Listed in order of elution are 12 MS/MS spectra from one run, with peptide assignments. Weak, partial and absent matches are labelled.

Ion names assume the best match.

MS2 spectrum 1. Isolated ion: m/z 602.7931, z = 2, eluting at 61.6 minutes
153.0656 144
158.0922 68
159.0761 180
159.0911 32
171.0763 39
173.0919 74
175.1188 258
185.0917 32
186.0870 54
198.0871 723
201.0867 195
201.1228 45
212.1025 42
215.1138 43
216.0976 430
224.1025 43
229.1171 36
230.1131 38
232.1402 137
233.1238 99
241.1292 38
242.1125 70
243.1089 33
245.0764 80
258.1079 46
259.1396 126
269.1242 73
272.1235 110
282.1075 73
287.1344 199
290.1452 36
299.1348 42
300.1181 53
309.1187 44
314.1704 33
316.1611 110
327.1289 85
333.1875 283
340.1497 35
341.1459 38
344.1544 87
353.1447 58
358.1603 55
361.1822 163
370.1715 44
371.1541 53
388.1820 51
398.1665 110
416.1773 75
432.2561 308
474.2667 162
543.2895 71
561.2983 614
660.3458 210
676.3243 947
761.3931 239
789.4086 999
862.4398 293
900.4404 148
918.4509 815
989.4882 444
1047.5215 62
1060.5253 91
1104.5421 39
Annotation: 175.1188 -> y1+; 232.1402 -> y2+; 333.1875 -> y3+; 432.2561 -> y4+; 561.2983 -> y5+; 676.3243 -> y6+; 789.4086 -> y7+; 918.4509 -> y8+; 989.4882 -> y9+; 1060.5253 -> y10+; 216.0976 -> b3+; 287.1344 -> b4+; 416.1773 -> b5+; 158.0922 -> y1-NH3+; 215.1138 -> y2-NH3+; 316.1611 -> y3-NH3+; 543.2895 -> y5-H2O+; 900.4404 -> y8-H2O+; 198.0871 -> b3-H2O+; 269.1242 -> b4-H2O+; 398.1665 -> b5-H2O+; 259.1396 -> a4+; 388.1820 -> a5+; 159.0761 -> internal SA; 173.0919 -> internal AE-CO; 201.0867 -> internal AE; 201.1228 -> internal VT; 212.1025 -> internal SAA-H2O; 229.1171 -> internal LD; 230.1131 -> internal SAA; 245.0764 -> internal DE; 272.1235 -> internal AAE; 314.1704 -> internal AEL; 340.1497 -> internal ELD-H2O; 358.1603 -> internal ELD
Best match: GSAAELDEVTGR
Estimated confidence: almost certain
Alternative assignments: none in contention
Cleavages seen: 10 of 11
Order taken from the database: G1-S2

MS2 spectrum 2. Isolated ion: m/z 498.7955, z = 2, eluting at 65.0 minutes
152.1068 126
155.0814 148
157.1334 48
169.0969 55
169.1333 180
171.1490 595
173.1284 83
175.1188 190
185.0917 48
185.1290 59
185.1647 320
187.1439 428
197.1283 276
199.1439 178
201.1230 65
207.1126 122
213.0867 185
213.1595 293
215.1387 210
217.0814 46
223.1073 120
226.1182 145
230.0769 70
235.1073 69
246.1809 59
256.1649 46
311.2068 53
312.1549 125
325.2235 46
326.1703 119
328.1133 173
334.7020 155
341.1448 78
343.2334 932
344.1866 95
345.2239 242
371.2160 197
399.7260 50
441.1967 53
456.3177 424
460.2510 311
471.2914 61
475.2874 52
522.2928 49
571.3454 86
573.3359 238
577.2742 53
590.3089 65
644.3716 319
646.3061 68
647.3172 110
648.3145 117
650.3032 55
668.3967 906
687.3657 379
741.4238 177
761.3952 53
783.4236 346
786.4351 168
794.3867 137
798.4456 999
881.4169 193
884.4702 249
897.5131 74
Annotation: 175.1188 -> y1+; 345.2239 -> y3+; 460.2510 -> y4+; 573.3359 -> y5+; 644.3716 -> y6+; 741.4238 -> y7+; 371.2160 -> y7++; 798.4456 -> y8+; 399.7260 -> y8++; 897.5131 -> y9+; 199.1439 -> b2+; 256.1649 -> b3+; 171.1490 -> a2+; 226.1182 -> internal GPA
Best match: VVGPALDAVR
Estimated confidence: almost certain
Alternative assignments: none in contention
Cleavages seen: 8 of 9
Order taken from the database: A8-V9
Likely also present: LTDPDLPVK/2 at m/z 499.28, with 215.1387 -> b2+; 246.1809 -> y2+; 343.2334 -> y3+; 456.3177 -> y4+; 571.3454 -> y5+; 668.3967 -> y6+; 783.4236 -> y7+; 884.4702 -> y8+

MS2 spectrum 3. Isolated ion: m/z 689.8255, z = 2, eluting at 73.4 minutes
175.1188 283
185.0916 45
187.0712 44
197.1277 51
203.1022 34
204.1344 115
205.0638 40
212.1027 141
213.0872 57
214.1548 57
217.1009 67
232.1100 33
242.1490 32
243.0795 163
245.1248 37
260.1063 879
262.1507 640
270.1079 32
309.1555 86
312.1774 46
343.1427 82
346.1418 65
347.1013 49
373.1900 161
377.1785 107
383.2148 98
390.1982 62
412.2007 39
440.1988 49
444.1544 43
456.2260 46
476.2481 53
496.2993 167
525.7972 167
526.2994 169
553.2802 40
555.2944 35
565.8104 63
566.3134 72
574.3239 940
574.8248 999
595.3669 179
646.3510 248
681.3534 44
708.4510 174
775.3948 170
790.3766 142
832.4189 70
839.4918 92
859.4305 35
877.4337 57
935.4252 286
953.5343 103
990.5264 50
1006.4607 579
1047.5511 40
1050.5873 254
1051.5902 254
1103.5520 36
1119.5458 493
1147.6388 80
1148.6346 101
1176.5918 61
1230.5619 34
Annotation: 175.1188 -> y1+; 262.1507 -> y2+; 377.1785 -> y3+; 476.2481 -> y4+; 646.3510 -> y6+; 775.3948 -> y7+; 935.4252 -> y8+; 1006.4607 -> y9+; 1119.5458 -> y10+; 260.1063 -> b2+; 373.1900 -> b3+; 245.1248 -> y2-NH3+; 243.0795 -> b2-NH3+; 232.1100 -> a2+; 187.0712 -> internal EG; 214.1548 -> internal QI-CO; 242.1490 -> internal QI; 347.1013 -> internal C[Carbamidomethyl]EG
Best match: MQIAC[Carbamidomethyl]EGLVDSR
Estimated confidence: almost certain
Alternative assignments: none in contention
Cleavages seen: 9 of 11
Order taken from the database: M1-Q2, G7-L8

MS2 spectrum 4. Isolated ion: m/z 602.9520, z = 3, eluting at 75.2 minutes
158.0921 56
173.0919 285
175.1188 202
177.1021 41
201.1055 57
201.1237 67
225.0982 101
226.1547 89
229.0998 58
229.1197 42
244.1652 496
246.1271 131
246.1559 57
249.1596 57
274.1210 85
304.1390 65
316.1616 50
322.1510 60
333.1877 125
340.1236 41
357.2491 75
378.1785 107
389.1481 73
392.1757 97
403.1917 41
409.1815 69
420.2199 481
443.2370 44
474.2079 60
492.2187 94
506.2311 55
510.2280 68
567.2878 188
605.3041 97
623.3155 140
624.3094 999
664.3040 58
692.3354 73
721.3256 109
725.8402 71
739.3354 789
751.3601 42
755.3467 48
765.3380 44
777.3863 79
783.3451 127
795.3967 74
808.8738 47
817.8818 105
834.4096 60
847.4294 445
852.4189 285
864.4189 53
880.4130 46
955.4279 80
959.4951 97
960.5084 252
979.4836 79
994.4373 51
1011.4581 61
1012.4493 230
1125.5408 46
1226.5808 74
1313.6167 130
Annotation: 175.1188 -> y1+; 246.1559 -> y2+; 333.1877 -> y3+; 420.2199 -> y4+; 567.2878 -> y5+; 624.3094 -> y6+; 739.3354 -> y7+; 852.4189 -> y8+; 1012.4493 -> y9+; 1125.5408 -> y10+; 1226.5808 -> y11+; 1313.6167 -> y12+; 725.8402 -> y13++; 817.8818 -> y15++; 173.0919 -> b2+; 795.3967 -> b8+; 955.4279 -> b9+; 158.0921 -> y1-NH3+; 316.1616 -> y3-NH3+; 403.1917 -> y4-NH3+; 721.3256 -> y7-H2O+; 834.4096 -> y8-H2O+; 994.4373 -> y9-H2O+; 808.8738 -> y15-H2O++; 664.3040 -> b7-H2O+; 777.3863 -> b8-H2O+; 201.1237 -> internal LD-CO; 225.0982 -> internal SH; 229.1197 -> internal LD; 246.1271 -> internal LC[Carbamidomethyl]-CO; 274.1210 -> internal LC[Carbamidomethyl]; 304.1390 -> internal PSH-H2O; 322.1510 -> internal PSH; 389.1481 -> internal C[Carbamidomethyl]LD; 409.1815 -> internal PSHS; 510.2280 -> internal PSHST; 623.3155 -> internal PSHSTL
Best match: ATPSHSTLC[Carbamidomethyl]LDGFSSAR
Estimated confidence: almost certain
Alternative assignments: none in contention
Cleavages seen: 14 of 16
Order taken from the database: A1-T2, P3-S4

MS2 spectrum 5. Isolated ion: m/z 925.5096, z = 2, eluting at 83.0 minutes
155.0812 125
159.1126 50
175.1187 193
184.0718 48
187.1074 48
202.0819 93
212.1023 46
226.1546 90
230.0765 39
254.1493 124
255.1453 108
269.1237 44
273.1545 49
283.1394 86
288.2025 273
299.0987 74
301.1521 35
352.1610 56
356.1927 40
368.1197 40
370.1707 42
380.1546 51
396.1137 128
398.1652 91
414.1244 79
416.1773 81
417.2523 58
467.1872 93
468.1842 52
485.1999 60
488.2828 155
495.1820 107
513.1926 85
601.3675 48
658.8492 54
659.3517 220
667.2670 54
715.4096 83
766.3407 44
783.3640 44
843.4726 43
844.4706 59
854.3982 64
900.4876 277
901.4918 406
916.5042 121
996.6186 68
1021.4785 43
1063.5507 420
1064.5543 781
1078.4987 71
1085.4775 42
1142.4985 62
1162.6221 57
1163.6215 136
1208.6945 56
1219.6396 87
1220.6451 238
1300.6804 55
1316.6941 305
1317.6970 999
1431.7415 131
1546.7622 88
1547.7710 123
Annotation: 175.1187 -> y1+; 996.6186 -> y9+; 1208.6945 -> y11+; 854.3982 -> b7+; 356.1927 -> y3-NH3+; 1063.5507 -> b9-NH3+; 916.5042 -> prec-H2O++
Best match: EIERNPDLLLVGQPTR
Estimated confidence: about even
Alternative assignments: none in contention

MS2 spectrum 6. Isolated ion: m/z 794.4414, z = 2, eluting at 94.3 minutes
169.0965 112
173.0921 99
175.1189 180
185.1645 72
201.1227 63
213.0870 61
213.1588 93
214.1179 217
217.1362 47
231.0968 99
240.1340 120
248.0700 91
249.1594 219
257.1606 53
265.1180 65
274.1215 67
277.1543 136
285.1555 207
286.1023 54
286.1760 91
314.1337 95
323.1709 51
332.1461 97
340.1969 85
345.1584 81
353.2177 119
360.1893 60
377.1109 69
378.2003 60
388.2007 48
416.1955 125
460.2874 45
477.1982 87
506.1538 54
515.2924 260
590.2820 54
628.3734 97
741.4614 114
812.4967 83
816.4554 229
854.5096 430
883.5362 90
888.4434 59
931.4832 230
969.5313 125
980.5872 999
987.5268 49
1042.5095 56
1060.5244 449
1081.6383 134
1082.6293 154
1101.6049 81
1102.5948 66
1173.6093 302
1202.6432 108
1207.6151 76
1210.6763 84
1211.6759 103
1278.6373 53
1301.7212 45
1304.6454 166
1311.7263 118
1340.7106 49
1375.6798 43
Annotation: 175.1189 -> y1+; 515.2924 -> y5+; 628.3734 -> y6+; 741.4614 -> y7+; 812.4967 -> y8+; 883.5362 -> y9+; 980.5872 -> y10+; 1081.6383 -> y11+; 1210.6763 -> y12+; 1311.7263 -> y13+; 277.1543 -> b2+; 378.2003 -> b3+; 360.1893 -> b3-H2O+; 590.2820 -> b5-H2O+; 249.1594 -> a2+; 240.1340 -> internal PAA; 314.1337 -> internal TET-H2O; 332.1461 -> internal TET; 353.2177 -> internal PAAL; 1211.6759 -> y12+ isotope
Best match: IYTETPAALLPAATR
Estimated confidence: almost certain
Alternative assignments: none in contention
Cleavages seen: 10 of 14
Order taken from the database: I1-Y2, P11-T14
Likely also present: SC[Carbamidomethyl]EELDPALIEGVR/2 at m/z 794.39, with 248.0700 -> b2+; 377.1109 -> b3+; 506.1538 -> b4+; 854.5096 -> y8+; 969.5313 -> y9+; 1340.7106 -> y12+

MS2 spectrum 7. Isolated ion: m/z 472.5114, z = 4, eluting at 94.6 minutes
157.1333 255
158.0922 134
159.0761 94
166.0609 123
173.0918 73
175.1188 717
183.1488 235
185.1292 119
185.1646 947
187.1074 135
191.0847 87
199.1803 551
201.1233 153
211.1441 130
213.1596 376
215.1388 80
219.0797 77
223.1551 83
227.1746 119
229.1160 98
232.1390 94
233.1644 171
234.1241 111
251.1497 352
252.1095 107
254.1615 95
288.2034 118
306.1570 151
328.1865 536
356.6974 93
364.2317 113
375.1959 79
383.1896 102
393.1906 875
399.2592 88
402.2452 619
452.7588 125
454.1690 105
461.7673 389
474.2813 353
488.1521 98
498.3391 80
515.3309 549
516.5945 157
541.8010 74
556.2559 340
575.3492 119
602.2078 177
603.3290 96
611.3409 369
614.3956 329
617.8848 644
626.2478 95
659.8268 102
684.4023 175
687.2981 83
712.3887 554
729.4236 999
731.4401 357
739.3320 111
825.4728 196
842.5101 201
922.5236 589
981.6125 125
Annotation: 175.1188 -> y1+; 288.2034 -> y2+; 474.2813 -> y3+; 611.3409 -> y4+; 712.3887 -> y5+; 356.6974 -> y5++; 825.4728 -> y6+; 922.5236 -> y7+; 461.7673 -> y7++; 516.5945 -> y13+++; 227.1746 -> b2+; 158.0922 -> y1-NH3+; 452.7588 -> y7-H2O++; 199.1803 -> a2+; 364.2317 -> internal ILH; 454.1690 -> internal HNSD
Best match: IILHNSDTAPLTHWLR
Estimated confidence: almost certain
Alternative assignments: none in contention
Cleavages seen: 9 of 15
Order taken from the database: H4-A9
Likely also present: VLDVLGIGR/2 at m/z 471.29, with 213.1596 -> b2+; 232.1390 -> y2+; 328.1865 -> b3+; 402.2452 -> y4+; 515.3309 -> y5+; 614.3956 -> y6+; 729.4236 -> y7+; 842.5101 -> y8+

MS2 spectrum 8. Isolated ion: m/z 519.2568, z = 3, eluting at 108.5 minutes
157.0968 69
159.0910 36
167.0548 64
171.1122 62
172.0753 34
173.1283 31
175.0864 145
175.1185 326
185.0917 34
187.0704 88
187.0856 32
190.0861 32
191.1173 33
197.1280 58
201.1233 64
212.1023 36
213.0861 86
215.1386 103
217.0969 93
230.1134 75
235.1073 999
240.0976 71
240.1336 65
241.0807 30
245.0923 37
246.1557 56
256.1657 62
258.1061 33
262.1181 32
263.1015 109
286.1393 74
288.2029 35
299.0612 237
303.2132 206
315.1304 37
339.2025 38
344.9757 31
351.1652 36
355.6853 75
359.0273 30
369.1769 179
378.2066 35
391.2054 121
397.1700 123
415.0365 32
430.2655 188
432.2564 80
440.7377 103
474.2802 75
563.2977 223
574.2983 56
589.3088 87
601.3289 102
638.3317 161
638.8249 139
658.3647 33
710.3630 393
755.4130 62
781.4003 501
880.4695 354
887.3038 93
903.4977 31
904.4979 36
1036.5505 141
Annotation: 175.1185 -> y1+; 303.2132 -> y2+; 432.2564 -> y3+; 563.2977 -> y4+; 710.3630 -> y5+; 355.6853 -> y5++; 781.4003 -> y6+; 391.2054 -> y6++; 880.4695 -> y7+; 440.7377 -> y7++; 1036.5505 -> y9+; 263.1015 -> b2+; 574.2983 -> y10-H2O++; 638.3317 -> y11-H2O++; 638.8249 -> y11-NH3++; 245.0923 -> b2-H2O+; 235.1073 -> a2+; 157.0968 -> internal GV; 171.1122 -> internal VA; 187.0704 -> internal EG; 230.1134 -> internal QE-CO; 240.0976 -> internal QE-H2O; 256.1657 -> internal GVV; 258.1061 -> internal QE; 286.1393 -> internal EGV; 315.1304 -> internal QEG
Best match: DFQEGVVAFMEKR
Estimated confidence: almost certain
Alternative assignments: none in contention
Cleavages seen: 9 of 12
Order taken from the database: D1-F2, Q3-E4, G5-V6

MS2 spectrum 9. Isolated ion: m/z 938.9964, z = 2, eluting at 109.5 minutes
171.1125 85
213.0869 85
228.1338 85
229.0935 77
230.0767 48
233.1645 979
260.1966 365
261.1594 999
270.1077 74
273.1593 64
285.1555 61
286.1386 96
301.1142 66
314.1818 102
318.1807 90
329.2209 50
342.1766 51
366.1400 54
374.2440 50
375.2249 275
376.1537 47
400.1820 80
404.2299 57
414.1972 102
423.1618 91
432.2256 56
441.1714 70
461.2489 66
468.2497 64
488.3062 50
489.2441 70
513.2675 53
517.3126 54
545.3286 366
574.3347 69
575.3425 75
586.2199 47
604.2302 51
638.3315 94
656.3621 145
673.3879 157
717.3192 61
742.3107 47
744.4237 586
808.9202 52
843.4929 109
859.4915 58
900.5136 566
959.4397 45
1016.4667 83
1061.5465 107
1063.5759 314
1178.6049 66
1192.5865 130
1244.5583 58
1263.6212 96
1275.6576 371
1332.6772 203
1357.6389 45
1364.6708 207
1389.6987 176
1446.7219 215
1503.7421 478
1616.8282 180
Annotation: 260.1966 -> y2+; 375.2249 -> y3+; 488.3062 -> y4+; 545.3286 -> y5+; 673.3879 -> y6+; 744.4237 -> y7+; 843.4929 -> y8+; 900.5136 -> y9+; 1063.5759 -> y10+; 1178.6049 -> y11+; 1275.6576 -> y12+; 638.3315 -> y12++; 1446.7219 -> y15+; 1503.7421 -> y16+; 1616.8282 -> y17+; 808.9202 -> y17++; 261.1594 -> b2+; 374.2440 -> b3+; 656.3621 -> y6-NH3+; 233.1645 -> a2+; 213.0869 -> internal PD; 228.1338 -> internal LGG; 229.0935 -> internal GGGG; 270.1077 -> internal GPD; 285.1555 -> internal LGGG; 318.1807 -> internal FLG; 414.1972 -> internal QGLD
Best match: IFLGGGGPDYGVAQGLDLK
Estimated confidence: almost certain
Alternative assignments: none in contention
Cleavages seen: 14 of 18
Order taken from the database: I1-F2, L18-K19
Likely also present: VADNITAMSDGNLTVDLK/2 at m/z 938.97, with 171.1125 -> b2+; 286.1386 -> b3+; 400.1820 -> b4+; 513.2675 -> b5+; 575.3425 -> y5+; 859.4915 -> y8+; 1061.5465 -> y10+; 1192.5865 -> y11+; 1263.6212 -> y12+; 1364.6708 -> y13+

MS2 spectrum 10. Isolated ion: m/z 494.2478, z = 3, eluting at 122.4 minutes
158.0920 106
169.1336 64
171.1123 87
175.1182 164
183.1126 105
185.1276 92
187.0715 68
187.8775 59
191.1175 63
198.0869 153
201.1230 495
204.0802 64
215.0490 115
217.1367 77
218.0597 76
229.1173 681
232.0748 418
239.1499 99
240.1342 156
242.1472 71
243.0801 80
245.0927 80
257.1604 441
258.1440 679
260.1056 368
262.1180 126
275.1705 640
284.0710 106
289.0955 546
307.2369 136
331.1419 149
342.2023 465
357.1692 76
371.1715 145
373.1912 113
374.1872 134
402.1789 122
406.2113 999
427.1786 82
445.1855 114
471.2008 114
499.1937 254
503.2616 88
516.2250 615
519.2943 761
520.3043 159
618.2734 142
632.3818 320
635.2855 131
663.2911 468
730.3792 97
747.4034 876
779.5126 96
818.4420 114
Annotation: 275.1705 -> y2+; 406.2113 -> y3+; 519.2943 -> y4+; 632.3818 -> y5+; 747.4034 -> y6+; 818.4420 -> y7+; 232.0748 -> b2+; 289.0955 -> b3+; 402.1789 -> b4+; 516.2250 -> b5+; 663.2911 -> b6+; 257.1604 -> y2-H2O+; 258.1440 -> y2-NH3+; 730.3792 -> y6-NH3+; 499.1937 -> b5-NH3+; 204.0802 -> a2+; 374.1872 -> a4+; 171.1123 -> internal GL; 187.0715 -> internal AD; 201.1230 -> internal DL-CO; 218.0597 -> internal C[Carbamidomethyl]G; 229.1173 -> internal DL; 260.1056 -> internal MQ; 262.1180 -> internal NF; 331.1419 -> internal C[Carbamidomethyl]GL; 342.2023 -> internal DLL; 373.1912 -> internal LMQ; 445.1855 -> internal C[Carbamidomethyl]GLN
Best match: AC[Carbamidomethyl]GLNFADLLMQK
Estimated confidence: almost certain
Alternative assignments: none in contention
Cleavages seen: 10 of 12
Order taken from the database: A1-C2, Q12-K13

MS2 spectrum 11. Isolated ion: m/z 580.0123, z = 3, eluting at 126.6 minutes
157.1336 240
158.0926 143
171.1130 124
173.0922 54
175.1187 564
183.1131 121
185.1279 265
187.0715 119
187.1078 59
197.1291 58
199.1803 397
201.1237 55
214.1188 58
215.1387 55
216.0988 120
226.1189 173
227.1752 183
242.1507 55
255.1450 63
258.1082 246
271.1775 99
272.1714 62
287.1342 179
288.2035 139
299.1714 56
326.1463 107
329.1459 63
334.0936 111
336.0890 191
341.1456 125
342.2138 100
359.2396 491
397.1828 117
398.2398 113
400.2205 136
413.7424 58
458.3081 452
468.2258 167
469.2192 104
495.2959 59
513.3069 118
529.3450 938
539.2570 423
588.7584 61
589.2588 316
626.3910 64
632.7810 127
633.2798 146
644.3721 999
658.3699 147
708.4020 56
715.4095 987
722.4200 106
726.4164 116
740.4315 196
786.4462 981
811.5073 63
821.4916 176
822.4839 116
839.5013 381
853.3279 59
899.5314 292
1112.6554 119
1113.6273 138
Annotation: 175.1187 -> y1+; 288.2035 -> y2+; 359.2396 -> y3+; 458.3081 -> y4+; 529.3450 -> y5+; 644.3721 -> y6+; 715.4095 -> y7+; 786.4462 -> y8+; 899.5314 -> y9+; 227.1752 -> b2+; 513.3069 -> b5+; 626.3910 -> b6+; 740.4315 -> b8+; 839.5013 -> b9+; 158.0926 -> y1-NH3+; 271.1775 -> y2-NH3+; 342.2138 -> y3-NH3+; 495.2959 -> b5-H2O+; 722.4200 -> b8-H2O+; 821.4916 -> b9-H2O+; 199.1803 -> a2+; 811.5073 -> a9+; 157.1336 -> internal AL-CO; 171.1130 -> internal LG; 183.1131 -> internal LS-H2O; 185.1279 -> internal AL; 187.0715 -> internal AD; 201.1237 -> internal LS; 214.1188 -> internal GGV; 216.0988 -> internal SQ; 242.1507 -> internal ALG; 258.1082 -> internal AAD; 287.1342 -> internal SQA; 299.1714 -> internal ALGG; 329.1459 -> internal AADA; 400.2205 -> internal LSQA
Best match: LLSQALGGVLAADAVALR
Estimated confidence: almost certain
Alternative assignments: none in contention
Cleavages seen: 13 of 17
Order taken from the database: S3-A5

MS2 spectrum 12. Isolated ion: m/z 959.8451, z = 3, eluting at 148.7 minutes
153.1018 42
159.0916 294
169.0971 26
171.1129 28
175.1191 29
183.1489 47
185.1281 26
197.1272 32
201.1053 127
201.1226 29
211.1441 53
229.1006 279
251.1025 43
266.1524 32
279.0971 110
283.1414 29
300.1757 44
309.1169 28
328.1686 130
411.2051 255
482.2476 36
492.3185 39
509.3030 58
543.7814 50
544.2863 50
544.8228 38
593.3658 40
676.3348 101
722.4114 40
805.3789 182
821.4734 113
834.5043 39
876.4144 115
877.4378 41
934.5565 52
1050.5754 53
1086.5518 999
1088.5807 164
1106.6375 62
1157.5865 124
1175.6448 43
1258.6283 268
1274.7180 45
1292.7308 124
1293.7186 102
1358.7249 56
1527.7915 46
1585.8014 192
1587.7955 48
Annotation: 175.1191 -> y1+; 676.3348 -> y7+; 805.3789 -> y8+; 876.4144 -> y9+; 1086.5518 -> y11+; 543.7814 -> y11++; 1157.5865 -> y12+; 1258.6283 -> y13+; 1585.8014 -> y16+; 593.3658 -> b6+; 722.4114 -> b7+; 821.4734 -> b8+; 934.5565 -> b9+; 1106.6375 -> b11+; 1292.7308 -> b12+; 877.4378 -> y17-H2O++; 1274.7180 -> b12-H2O+; 171.1129 -> a2+; 169.0971 -> internal PA; 183.1489 -> internal PL-CO; 185.1281 -> internal AL; 201.1053 -> internal PM-CO; 201.1226 -> internal VT; 211.1441 -> internal PL; 229.1006 -> internal PM; 328.1686 -> internal PMV; 492.3185 -> internal PPALI; 159.0916 -> imm W; 544.2863 -> y11++ isotope
Best match: TPPALIEVLTAWPMVTAPLAEAQSGASR
Estimated confidence: highly likely
Alternative assignments: none in contention
Cleavages seen: 13 of 27
Order taken from the database: T1-I6, T10-A11, P13-V15, P18-L19, A22-S27

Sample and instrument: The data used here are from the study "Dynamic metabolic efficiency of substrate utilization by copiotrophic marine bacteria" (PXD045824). Species in the dataset: Alteromonas macleodii and Ruegeria pomeroyi DSS-3. Recorded for this sample: strain: DSS-3; material: cells; medium: acetate. The digestion used trypsin. MS instrument: Orbitrap Fusion.